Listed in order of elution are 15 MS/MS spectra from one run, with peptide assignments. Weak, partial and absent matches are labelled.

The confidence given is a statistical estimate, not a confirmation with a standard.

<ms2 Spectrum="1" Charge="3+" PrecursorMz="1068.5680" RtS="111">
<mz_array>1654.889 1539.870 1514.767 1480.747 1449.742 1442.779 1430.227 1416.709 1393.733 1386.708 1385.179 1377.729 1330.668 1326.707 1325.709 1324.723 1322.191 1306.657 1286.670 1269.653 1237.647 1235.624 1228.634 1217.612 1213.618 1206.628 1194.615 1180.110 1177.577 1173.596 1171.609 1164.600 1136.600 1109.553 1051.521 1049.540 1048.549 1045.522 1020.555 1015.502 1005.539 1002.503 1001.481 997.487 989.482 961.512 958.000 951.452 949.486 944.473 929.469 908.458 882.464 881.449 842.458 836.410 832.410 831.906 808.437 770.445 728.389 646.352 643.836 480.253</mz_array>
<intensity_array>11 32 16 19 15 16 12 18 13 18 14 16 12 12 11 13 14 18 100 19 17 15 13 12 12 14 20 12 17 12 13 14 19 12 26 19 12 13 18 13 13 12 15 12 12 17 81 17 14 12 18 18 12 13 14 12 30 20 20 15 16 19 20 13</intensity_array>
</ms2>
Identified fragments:
* 836.410 = y7
* 951.452 = y8 +D
* 1393.733 = y12
* 831.906 = y15 2+ +PGD
* 881.449 = y16 2+ +V
* 1194.615 = y21 2+
* 1539.870 = b15
* 770.445 = b15 2+
* 1377.729 = b26 2+
* 929.469 = y17-NH3 2+
* 1051.521 = y19-NH3 2+
* 1386.708 = y26-NH3 2+
* 961.512 = b19-H2O 2+
* 832.410 = y15 2+ isotope
Rank 1: ILSVSAVGSLREDIVPGDMVVIDQFIDGTR as its M+2 isotope - weak

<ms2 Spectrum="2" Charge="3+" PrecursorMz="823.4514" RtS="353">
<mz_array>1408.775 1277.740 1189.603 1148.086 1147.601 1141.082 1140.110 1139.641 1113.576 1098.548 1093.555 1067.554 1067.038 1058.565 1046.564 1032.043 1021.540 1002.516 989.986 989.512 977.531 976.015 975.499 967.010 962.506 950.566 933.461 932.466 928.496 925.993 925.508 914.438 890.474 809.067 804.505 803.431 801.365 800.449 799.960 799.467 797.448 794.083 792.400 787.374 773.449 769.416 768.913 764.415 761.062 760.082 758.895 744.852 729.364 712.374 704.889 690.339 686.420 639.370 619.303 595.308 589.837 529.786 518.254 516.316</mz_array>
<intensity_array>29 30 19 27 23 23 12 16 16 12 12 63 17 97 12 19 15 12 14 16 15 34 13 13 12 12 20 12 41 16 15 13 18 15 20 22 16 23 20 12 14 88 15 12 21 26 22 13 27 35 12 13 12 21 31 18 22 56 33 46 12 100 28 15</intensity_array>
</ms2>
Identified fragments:
* 516.316 = y4
* 686.420 = y6 +GL
* 773.449 = y7 +S
* 1058.565 = y10 +PGM
* 529.786 = y10 2+
* 1189.603 = y11 +M
* 595.308 = y11 2+
* 758.895 = y14 2+ +DIV
* 1139.641 = y21 2+
* 950.566 = b9
* 1277.740 = b12 +DIV
* 1408.775 = b13 +M
Rank 1: TSPPDILLLDIVMPGMSGLDLLR as its M+2 isotope - strong
PTMs: none | Formula: C110H188N26O33S2 | Share of listed intensity explained: 27%

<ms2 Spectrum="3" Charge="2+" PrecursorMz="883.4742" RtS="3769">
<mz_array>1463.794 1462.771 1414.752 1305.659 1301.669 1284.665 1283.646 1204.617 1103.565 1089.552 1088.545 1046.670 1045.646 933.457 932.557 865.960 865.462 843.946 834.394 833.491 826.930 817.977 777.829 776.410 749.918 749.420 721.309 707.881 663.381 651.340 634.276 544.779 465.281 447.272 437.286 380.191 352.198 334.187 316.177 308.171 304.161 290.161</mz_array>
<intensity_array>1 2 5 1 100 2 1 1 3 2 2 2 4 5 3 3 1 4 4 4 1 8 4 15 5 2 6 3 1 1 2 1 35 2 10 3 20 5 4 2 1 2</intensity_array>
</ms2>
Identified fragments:
* 304.161 = y2 +ER
* 634.276 = y5 +SQN[Deamidated]
* 721.309 = y6 +S
* 834.394 = y7 +I
* 933.457 = y8 +V
* 1103.565 = y10 +GI
* 1204.617 = y11 +T
* 1301.669 = y12 +P
* 651.340 = y12 2+
* 1414.752 = y13 +L
* 707.881 = y13 2+
* 776.410 = y14 2+ +H
* 826.930 = y15 2+ +T
* 352.198 = b3 +LTH
* 465.281 = b4 +L
* 663.381 = b6 +PT
* 833.491 = b8 +GI
* 932.557 = b9 +V
* 1045.646 = b10 +I
* 1283.646 = y12-H2O
* 334.187 = b3-H2O
* 447.272 = b4-H2O
* 437.286 = a4
Rank 1: LTHLPTGIVISSQN[Deamidated]ER - very weak; else LTHLPTGIVISSQ[Deamidated]NER - very weak; else LTHIPTGIVISSQ[Deamidated]NER - very weak

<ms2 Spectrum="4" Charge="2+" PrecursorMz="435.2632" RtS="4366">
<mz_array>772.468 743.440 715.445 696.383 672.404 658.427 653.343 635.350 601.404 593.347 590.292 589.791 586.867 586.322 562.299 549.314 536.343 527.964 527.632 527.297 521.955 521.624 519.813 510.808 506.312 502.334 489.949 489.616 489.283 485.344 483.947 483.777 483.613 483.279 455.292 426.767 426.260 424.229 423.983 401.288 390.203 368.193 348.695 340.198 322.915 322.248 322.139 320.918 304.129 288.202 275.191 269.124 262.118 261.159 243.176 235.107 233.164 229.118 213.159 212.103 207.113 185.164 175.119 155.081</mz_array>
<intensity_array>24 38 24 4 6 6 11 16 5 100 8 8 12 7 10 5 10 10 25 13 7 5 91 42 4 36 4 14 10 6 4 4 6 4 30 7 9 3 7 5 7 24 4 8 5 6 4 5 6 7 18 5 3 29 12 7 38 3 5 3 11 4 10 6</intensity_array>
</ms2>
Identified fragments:
* 175.119 = y1 +R
* 288.202 = y2 +L
* 401.288 = y3 +L
* 502.334 = y4 +T
* 601.404 = y5 +V
* 658.427 = y6 +G
* 715.445 = y7 +G
* 772.468 = y8 +G
* 155.081 = b2 +PG
* 212.103 = b3 +G
* 269.124 = b4 +G
* 368.193 = b5 +V
* 340.198 = a5
* 426.260 = parent-H2O 2+
Rank 1: PGGGVTLLR - very strong
PTMs: none | Formula: C38H68N12O11 | Share of listed intensity explained: 20%

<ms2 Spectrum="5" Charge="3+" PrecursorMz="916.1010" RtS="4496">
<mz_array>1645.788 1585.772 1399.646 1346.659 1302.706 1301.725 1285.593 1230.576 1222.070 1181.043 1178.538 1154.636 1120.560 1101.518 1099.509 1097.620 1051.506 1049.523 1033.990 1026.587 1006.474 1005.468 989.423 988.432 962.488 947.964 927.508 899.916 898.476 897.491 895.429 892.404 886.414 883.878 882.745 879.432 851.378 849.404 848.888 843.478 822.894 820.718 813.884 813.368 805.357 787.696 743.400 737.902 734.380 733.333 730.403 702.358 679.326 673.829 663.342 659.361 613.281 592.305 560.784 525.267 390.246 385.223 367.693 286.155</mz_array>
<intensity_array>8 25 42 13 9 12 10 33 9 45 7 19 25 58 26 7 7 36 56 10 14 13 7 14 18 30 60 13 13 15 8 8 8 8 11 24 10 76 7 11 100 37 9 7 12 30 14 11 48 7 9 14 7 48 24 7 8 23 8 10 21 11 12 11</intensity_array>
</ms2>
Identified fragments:
* 390.246 = y3 +KSR
* 592.305 = y5 +SD
* 663.342 = y6 +A
* 734.380 = y7 +A
* 367.693 = y7 2+
* 849.404 = y8 +D
* 962.488 = y9 +L
* 1049.523 = y10 +S
* 525.267 = y10 2+
* 1120.560 = y11 +A
* 560.784 = y11 2+
* 1346.659 = y13 +PE
* 673.829 = y13 2+
* 822.894 = y16 2+ +PSN
* 879.432 = y17 2+ +L
* 947.964 = y18 2+ +H
* 1005.468 = y19 2+ +D
* 1033.990 = y20 2+ +G
* 1099.509 = y21 2+ +M
* 1181.043 = y22 2+ +Y
* 787.696 = y22 3+
* 1230.576 = y23 2+ +V
* 820.718 = y23 3+
* 882.745 = y24 3+ +W
* 286.155 = b2 +VW
* 385.223 = b3 +V
* 679.326 = b5 +YM
* 851.378 = b7 +GD
* 988.432 = b8 +H
* 1101.518 = b9 +L
* 1285.593 = b11 +PS
* 1399.646 = b12 +N
* 813.368 = b14 2+ +PE
* 848.888 = b15 2+ +A
* 892.404 = b16 2+ +S
* 1006.474 = b18 2+ +LD
* 1178.538 = b22 2+
* 813.884 = y16-H2O 2+
* 1222.070 = y23-NH3 2+
* 613.281 = int. PEASLD
Rank 1: VWVYMGDHLPSNPEASLDAASDKSR as its M+1 isotope - very strong
PTMs: none | Formula: C119H181N33O40S | Share of listed intensity explained: 76%

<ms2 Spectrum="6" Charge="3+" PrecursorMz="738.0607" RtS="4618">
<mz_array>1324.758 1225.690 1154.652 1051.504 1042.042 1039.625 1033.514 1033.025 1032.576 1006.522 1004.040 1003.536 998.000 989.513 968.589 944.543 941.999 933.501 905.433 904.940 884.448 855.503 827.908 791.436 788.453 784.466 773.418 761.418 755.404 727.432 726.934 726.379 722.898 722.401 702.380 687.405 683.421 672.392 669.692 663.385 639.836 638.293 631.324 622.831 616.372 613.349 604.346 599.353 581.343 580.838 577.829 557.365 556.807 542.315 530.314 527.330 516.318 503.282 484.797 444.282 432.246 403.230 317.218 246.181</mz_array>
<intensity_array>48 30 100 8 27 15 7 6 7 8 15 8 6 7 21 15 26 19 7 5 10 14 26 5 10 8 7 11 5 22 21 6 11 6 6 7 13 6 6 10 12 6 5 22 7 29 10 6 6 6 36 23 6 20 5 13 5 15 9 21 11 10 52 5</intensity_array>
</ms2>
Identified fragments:
* 444.282 = y4
* 557.365 = y5 +I
* 672.392 = y6 +D
* 933.501 = y8 +NF
* 1032.576 = y9 +V
* 580.838 = y10 2+ +K
* 755.404 = y13 2+ +AYD
* 941.999 = y16 2+ +PYL
* 1006.522 = y17 2+ +E
* 1042.042 = y18 2+ +A
* 702.380 = b6
* 773.418 = b7 +A
* 1051.504 = b9 +YD
* 639.836 = b11 2+ +KV
* 827.908 = b14 2+ +NFD
* 884.448 = b15 2+ +I
* 989.513 = b17 2+ +PI
* 1033.025 = b18 2+ +S
* 998.000 = y17-NH3 2+
* 631.324 = b11-NH3 2+
* 581.343 = y10 2+ isotope
Rank 1: KAEPYLAYDKVNFDIPISK as its M+1 isotope - very strong
PTMs: none | Formula: C104H159N23O30 | Share of listed intensity explained: 26%

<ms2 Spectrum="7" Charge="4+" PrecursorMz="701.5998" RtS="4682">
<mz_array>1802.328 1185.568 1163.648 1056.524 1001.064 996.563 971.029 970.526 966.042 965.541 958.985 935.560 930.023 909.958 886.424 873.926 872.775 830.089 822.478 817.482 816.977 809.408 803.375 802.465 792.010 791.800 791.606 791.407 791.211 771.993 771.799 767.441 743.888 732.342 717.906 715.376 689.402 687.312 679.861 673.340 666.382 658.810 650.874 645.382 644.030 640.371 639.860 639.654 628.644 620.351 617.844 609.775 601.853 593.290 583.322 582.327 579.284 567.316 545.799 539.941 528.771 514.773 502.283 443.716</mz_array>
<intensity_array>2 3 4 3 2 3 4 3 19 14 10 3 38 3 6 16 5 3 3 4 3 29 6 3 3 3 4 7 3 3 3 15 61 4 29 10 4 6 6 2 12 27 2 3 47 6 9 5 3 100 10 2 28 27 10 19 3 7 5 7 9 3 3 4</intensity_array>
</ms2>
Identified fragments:
* 679.861 = y11 2+
* 715.376 = y12 2+ +A
* 743.888 = y13 2+ +G
* 809.408 = y14 2+ +M
* 539.941 = y14 3+
* 873.926 = y15 2+ +E
* 958.985 = y17 2+ +GL
* 639.654 = y17 3+
* 872.775 = y23 3+
* 886.424 = b8
* 443.716 = b8 2+
* 1056.524 = b10 +GL
* 528.771 = b10 2+
* 1185.568 = b11 +E
* 593.290 = b11 2+
* 658.810 = b12 2+ +M
Rank 1: GEETDRVVGLEMGADDYIVKPFHPK as its M+1 isotope - strong
PTMs: none | Formula: C124H192N32O40S | Share of listed intensity explained: 32%

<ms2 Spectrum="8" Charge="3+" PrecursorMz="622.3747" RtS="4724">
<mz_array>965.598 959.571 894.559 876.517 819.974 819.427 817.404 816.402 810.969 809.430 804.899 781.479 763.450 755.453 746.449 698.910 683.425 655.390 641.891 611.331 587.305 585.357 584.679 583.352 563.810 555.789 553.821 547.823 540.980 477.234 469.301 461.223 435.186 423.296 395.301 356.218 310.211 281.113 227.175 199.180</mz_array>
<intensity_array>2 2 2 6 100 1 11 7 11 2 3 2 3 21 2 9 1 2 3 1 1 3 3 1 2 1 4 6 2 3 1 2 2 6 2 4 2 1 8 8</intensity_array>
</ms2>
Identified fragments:
* 641.891 = y12 2+
* 698.910 = y13 2+ +N
* 755.453 = y14 2+ +I
* 819.974 = y15 2+ +E
* 876.517 = y16 2+ +L
* 584.679 = y16 3+
* 227.175 = b2 +LL
* 356.218 = b3 +E
* 469.301 = b4 +I
* 746.449 = y14-H2O 2+
* 810.969 = y15-H2O 2+
* 199.180 = a2
* 310.211 = int. PLV
Rank 1: LLEINPLVVAQ[Deamidated]VGDKKK - weak

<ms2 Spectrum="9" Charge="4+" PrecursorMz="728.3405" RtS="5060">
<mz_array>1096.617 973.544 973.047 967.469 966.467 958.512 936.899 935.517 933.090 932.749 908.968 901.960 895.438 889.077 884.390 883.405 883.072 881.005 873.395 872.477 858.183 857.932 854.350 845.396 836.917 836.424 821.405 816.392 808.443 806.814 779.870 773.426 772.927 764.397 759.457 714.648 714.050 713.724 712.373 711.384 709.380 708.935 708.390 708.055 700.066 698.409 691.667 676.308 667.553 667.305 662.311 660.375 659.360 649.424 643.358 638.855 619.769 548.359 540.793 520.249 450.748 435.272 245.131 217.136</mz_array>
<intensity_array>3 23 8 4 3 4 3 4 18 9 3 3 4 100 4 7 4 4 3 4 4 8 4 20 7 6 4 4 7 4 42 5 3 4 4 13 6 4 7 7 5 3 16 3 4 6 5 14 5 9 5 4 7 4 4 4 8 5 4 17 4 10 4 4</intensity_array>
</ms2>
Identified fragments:
* 779.870 = y13 2+
* 520.249 = y13 3+
* 836.424 = y14 2+ +L
* 816.392 = y20 3+
* 845.396 = y21 3+ +S
* 889.077 = y22 3+ +M
* 932.749 = y23 3+ +M
* 245.131 = b2 +IM
* 619.769 = b10 2+
* 676.308 = b11 2+ +L
* 667.305 = b11-H2O 2+
* 217.136 = a2
* 933.090 = y23 3+ isotope
Rank 1: IMMSNNFREDLPEAEHIQMSDFVR as its M+1 isotope - very weak

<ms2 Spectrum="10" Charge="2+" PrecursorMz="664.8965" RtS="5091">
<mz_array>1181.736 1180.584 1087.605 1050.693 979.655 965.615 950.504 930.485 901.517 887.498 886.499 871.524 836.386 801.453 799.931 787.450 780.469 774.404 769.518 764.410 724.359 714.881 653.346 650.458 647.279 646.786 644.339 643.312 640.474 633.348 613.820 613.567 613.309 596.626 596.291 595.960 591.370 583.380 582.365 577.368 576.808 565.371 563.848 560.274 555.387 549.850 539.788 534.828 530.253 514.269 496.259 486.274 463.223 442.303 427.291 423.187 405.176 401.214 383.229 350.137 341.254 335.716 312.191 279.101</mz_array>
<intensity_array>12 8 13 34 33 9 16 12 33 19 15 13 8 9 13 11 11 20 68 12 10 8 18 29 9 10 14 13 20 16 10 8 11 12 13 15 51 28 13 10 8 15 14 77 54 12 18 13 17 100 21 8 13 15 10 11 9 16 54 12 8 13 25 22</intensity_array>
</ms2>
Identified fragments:
* 279.101 = y2 +ME
* 350.137 = y3 +A
* 463.223 = y4 +I
* 560.274 = y5 +P
* 774.404 = y7 +IT
* 887.498 = y8 +L
* 1087.605 = y10 +VT
* 341.254 = b3 +IKV
* 442.303 = b4 +T
* 555.387 = b5 +L
* 769.518 = b7 +IT
* 979.655 = b9 +PI
* 1050.693 = b10 +A
* 1181.736 = b11 +M
* 591.370 = b11 2+
* 643.312 = y6-H2O
* 650.458 = b6-H2O
* 582.365 = b11-H2O 2+
* 312.191 = int. ITP
* 383.229 = int. TPIA
* 427.291 = int. VTLI
Rank 1: IKVTLITPIAME - very strong
PTMs: none | Formula: C61H109N13O17S | Share of listed intensity explained: 47%

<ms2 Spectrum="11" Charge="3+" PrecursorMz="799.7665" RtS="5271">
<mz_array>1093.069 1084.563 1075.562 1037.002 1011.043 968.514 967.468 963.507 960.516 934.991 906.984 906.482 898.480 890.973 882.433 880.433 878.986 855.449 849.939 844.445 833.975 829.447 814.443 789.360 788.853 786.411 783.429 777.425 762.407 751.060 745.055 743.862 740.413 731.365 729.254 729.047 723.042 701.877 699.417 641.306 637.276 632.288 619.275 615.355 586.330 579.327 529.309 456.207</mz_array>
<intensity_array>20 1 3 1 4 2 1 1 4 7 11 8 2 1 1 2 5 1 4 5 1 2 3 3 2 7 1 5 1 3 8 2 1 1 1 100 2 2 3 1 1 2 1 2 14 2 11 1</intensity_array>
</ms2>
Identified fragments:
* 529.309 = y5
* 586.330 = y6 +G
* 699.417 = y7 +I
* 814.443 = y8 +D
* 777.425 = y15 2+
* 898.480 = y17 2+ +EI
* 1093.069 = y20 2+ +PYQ[Deamidated]
* 729.047 = y20 3+
* 731.365 = b6
* 844.445 = b7 +I
* 849.939 = b15 2+
* 906.482 = b16 2+ +I
* 934.991 = b17 2+ +G
* 1084.563 = y20-NH3 2+
* 632.288 = int. PYQ[Deamidated]EI
* 906.984 = b16 2+ isotope
Rank 1: IVPYQ[Deamidated]EIPKGWTGLDIGPASVR - strong
PTMs: deamidation on Q5 | Formula: C111H173N27O32 | Share of listed intensity explained: 73%

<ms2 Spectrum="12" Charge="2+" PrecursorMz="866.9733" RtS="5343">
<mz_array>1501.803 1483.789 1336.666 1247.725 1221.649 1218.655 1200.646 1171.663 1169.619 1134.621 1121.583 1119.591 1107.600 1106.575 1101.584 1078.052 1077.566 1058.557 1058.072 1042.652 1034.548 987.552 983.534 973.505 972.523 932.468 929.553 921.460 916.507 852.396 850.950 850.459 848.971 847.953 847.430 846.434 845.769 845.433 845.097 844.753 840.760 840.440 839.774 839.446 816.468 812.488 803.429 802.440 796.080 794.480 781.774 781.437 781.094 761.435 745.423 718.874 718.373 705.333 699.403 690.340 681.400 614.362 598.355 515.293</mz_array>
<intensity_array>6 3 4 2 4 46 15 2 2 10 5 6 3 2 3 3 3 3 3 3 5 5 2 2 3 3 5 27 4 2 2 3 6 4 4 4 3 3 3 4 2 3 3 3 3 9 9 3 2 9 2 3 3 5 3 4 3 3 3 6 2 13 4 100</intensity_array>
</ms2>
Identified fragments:
* 515.293 = y5
* 614.362 = y6 +V
* 761.435 = y7 +F
* 921.460 = y9 +GC
* 1034.548 = y10 +L
* 1121.583 = y11 +S
* 1336.666 = y14 +GGT
* 718.373 = y15 2+ +V
* 699.403 = b8
* 812.488 = b9 +L
* 972.523 = b11 +GC
* 1119.591 = b12 +F
* 1218.655 = b13 +V
* 1501.803 = b16 +PSV
* 846.434 = y8-H2O
* 681.400 = b8-H2O
* 794.480 = b9-H2O
* 1101.584 = b12-H2O
* 1200.646 = b13-H2O
* 1483.789 = b16-H2O
* 718.874 = y15 2+ isotope
Rank 1: AIIVGGTSLGCFVPSVGR - very strong
PTMs: none | Formula: C77H129N21O22S | Share of listed intensity explained: 65%

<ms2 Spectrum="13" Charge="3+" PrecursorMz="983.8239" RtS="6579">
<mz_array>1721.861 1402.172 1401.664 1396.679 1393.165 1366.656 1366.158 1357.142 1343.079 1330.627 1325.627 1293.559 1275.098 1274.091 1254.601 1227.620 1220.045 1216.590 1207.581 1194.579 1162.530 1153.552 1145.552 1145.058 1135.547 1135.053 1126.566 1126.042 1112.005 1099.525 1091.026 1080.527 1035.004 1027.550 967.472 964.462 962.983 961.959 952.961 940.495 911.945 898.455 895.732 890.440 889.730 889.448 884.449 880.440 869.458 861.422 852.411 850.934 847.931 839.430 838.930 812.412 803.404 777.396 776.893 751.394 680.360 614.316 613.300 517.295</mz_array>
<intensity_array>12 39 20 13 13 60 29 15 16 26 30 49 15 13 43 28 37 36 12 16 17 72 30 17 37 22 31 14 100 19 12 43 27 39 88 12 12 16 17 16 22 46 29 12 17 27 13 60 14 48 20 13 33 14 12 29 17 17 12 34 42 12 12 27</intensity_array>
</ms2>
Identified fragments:
* 517.295 = y5
* 680.360 = y6 +Y
* 751.394 = y7 +A
* 880.440 = y8 +E
* 967.472 = y9 +S
* 1153.552 = y10 +W
* 1254.601 = y11 +T
* 1325.627 = y12 +A
* 1396.679 = y13 +A
* 1721.861 = y16 +PEV
* 861.422 = y16 2+
* 911.945 = y17 2+ +T
* 869.458 = b8
* 940.495 = b9 +A
* 1126.566 = b10 +W
* 1227.620 = b11 +T
* 614.316 = b11 2+
* 776.893 = b14 2+ +PEV
* 812.412 = b15 2+ +A
* 847.931 = b16 2+ +A
* 898.455 = b17 2+ +T
* 1035.004 = b19 2+ +WS
* 1099.525 = b20 2+ +E
* 1135.053 = b21 2+ +A
* 1216.590 = b22 2+ +Y
* 1274.091 = b23 2+ +N[Deamidated]
* 1330.627 = b24 2+ +L
* 1366.158 = b25 2+ +A
* 1401.664 = b26 2+ +A
* 1135.547 = y10-H2O
* 852.411 = y16-H2O 2+
* 803.404 = b15-H2O 2+
* 838.930 = b16-H2O 2+
* 889.448 = b17-H2O 2+
* 1126.042 = b21-H2O 2+
* 1207.581 = b22-H2O 2+
* 1357.142 = b25-H2O 2+
* 1393.165 = b26-NH3 2+
* 777.396 = b14 2+ isotope
* 839.430 = b16-H2O 2+ isotope
* 1366.656 = b25 2+ isotope
* 1402.172 = b26 2+ isotope
Rank 1: TLEHFLGAAWTPEVAATWSEAYN[Deamidated]LAAK as its M+1 isotope - moderate

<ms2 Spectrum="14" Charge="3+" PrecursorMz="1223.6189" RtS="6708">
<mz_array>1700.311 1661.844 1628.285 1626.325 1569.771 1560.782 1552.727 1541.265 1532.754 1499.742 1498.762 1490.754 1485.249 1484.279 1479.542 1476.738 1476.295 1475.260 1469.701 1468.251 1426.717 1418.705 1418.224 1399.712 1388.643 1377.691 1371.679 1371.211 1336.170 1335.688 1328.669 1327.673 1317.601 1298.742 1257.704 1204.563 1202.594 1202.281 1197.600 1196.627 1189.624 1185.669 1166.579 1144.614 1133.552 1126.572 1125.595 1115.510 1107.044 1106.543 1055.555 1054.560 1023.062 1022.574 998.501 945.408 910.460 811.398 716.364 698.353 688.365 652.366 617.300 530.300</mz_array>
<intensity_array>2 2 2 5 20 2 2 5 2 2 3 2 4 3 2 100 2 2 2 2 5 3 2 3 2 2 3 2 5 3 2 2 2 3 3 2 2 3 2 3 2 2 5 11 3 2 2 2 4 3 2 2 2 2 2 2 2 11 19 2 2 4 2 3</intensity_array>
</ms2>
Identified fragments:
* 1189.624 = y23 2+
* 1335.688 = y25 2+ +YE
* 1371.211 = y26 2+ +A
* 1399.712 = y27 2+ +G
* 1476.738 = y29 2+ +PG
* 1541.265 = y30 2+ +E
* 1569.771 = y31 2+ +G
* 1626.325 = y32 2+ +L
* 1166.579 = y34 3+ +VM[Oxidation]
* 530.300 = b5
* 716.364 = b7 +GE
* 998.501 = b11
* 1490.754 = y15-H2O
* 1468.251 = y29-NH3 2+
* 1532.754 = y30-NH3 2+
* 1560.782 = y31-H2O 2+
* 652.366 = b7-CH4SO
* 698.353 = b7-H2O
Rank 1: AVVM[Oxidation]LGEPGGAYEEQVADLITSGGFDKPVAAFISGR as its M+1 isotope - weak

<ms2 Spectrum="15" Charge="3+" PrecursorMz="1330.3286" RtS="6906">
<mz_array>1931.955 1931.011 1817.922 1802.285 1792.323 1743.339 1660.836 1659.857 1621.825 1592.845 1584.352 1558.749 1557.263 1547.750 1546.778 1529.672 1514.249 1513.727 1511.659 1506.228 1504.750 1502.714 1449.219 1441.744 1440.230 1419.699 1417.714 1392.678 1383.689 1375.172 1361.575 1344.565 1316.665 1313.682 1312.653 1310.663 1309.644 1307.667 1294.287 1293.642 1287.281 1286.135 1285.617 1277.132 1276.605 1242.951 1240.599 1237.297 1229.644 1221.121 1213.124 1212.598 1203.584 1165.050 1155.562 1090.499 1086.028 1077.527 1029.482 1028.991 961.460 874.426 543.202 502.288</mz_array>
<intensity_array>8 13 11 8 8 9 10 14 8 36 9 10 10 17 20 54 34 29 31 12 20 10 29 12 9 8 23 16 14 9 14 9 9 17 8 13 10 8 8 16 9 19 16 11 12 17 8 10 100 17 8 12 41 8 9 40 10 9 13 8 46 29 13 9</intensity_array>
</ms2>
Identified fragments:
* 874.426 = y8
* 961.460 = y9 +S
* 1090.499 = y10 +E
* 1203.584 = y11 +L
* 1316.665 = y12 +L
* 1417.714 = y13 +T
* 1546.778 = y14 +E
* 1659.857 = y15 +L
* 1817.922 = y17 +SA
* 1931.011 = y18 +L
* 1229.644 = y23 2+
* 1313.682 = y25 2+ +PA
* 1592.845 = y30 2+
* 1242.951 = y35 3+
* 1361.575 = b12
* 1529.672 = b14 +PA
* 1028.991 = b19 2+
* 1221.121 = b23 2+
* 1285.617 = b24 2+ +E
* 1392.678 = b26 2+ +TL
* 1449.219 = b27 2+ +L
* 1513.727 = b28 2+ +E
* 1557.263 = b29 2+ +S
* 1743.339 = b33 2+
* 1584.352 = y30-NH3 2+
* 1344.565 = b12-NH3
* 1511.659 = b14-H2O
* 1155.562 = b22-H2O 2+
* 1212.598 = b23-NH3 2+
* 1276.605 = b24-H2O 2+
* 1277.132 = b24-NH3 2+
* 1383.689 = b26-H2O 2+
* 1440.230 = b27-H2O 2+
* 1504.750 = b28-H2O 2+
* 1792.323 = b34-NH3 2+
* 543.202 = int. PSNED
Rank 1: EMPSNEDGMTRIPAPPPHVLSALETLLESGAEDDVLR as its M+2 isotope - strong
PTMs: none | Formula: C170H276N46O60S2 | Share of listed intensity explained: 71%

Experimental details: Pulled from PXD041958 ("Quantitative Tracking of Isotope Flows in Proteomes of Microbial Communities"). Conditions of this sample: organism: acid mine drainage microbial community; material: biofilm; time: time point 0; setting: laboratory bioreactor, 40 °C, aerobic. Peptides were produced with trypsin as the protease. The fragmentation method was CID, and the measurements were made on LTQ Orbitrap Velos.